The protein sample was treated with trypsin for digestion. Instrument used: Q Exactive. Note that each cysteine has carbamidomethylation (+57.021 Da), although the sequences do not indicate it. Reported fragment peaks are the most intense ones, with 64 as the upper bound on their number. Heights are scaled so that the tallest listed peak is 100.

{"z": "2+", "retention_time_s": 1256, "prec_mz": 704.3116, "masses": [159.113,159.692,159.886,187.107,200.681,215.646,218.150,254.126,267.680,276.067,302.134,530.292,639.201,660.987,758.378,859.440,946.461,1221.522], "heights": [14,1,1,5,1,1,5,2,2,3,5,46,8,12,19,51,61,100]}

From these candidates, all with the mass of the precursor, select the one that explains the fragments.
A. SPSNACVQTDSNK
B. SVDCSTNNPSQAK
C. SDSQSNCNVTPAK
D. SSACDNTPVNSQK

B

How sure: very high
Peak labels: 159.113 -> a2, 187.107 -> b2, 218.150 -> y2, 276.067 -> int DC, 302.134 -> b3, 530.292 -> y5, 758.378 -> y7, 859.440 -> y8, 946.461 -> y9, 1221.522 -> y11